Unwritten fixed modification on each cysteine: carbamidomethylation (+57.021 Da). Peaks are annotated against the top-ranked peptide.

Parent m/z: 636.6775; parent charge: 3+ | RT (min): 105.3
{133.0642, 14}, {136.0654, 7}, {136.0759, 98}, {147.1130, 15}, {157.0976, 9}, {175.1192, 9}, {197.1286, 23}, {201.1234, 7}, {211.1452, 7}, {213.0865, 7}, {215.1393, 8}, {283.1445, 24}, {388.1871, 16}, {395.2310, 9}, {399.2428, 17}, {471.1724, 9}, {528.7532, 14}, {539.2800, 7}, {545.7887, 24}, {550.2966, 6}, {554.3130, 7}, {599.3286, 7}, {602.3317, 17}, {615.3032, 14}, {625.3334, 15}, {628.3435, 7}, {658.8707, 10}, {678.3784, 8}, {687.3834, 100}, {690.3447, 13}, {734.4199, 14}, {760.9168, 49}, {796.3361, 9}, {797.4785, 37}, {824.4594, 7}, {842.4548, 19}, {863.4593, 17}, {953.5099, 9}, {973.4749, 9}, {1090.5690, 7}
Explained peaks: Y immonium at 136.0759, y_1+ at 147.1130, a_2+ at 197.1286, y_2-NH3+ at 201.1234, b_3+ at 388.1871, y_9++ at 545.7887, y_10++ at 602.3317, y_5+ at 625.3334, y_11++ at 658.8707, y_12-H2O++ at 678.3784, y_12++ at 687.3834, y_13++ at 760.9168, y_7+ at 824.4594, y_14++ at 842.4548, y_8+ at 953.5099, y_9+ at 1090.5690
Candidates:
1. [-17.0265]-QIYFGLIHEAKPYFAK	0.99
Molecular formula: C95H134N20O22
Error: +6.6 ppm
Explained intensity: 60%
Protein match: Protein SNQ2 (SNQ2, P32568)
Species: Saccharomyces cerevisiae
Order taken from the database: Q1-I2, A10-K11, P12-A15

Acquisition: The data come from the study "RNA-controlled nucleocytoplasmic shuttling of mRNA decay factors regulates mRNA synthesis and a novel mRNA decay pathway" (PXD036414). Organism: Saccharomyces cerevisiae. The study asks how nucleocytoplasmic shuttling of the yeast mRNA decay factor Xrn1, imported by the karyopherin Kap120 through two nuclear localization sequences, controls mRNA synthesis and decay. Proteomics runs profile the interactome of FLAG-tagged Xrn1 purified from yeast. Recorded for this sample: treatment: anti-FLAG pull-down (bait Xrn1-FLAG); extract: SDS-PAGE in-gel tryptic digest. The proteins underwent trypsin digestion. Instrument used: Q Exactive. Fragmentation used: HCD.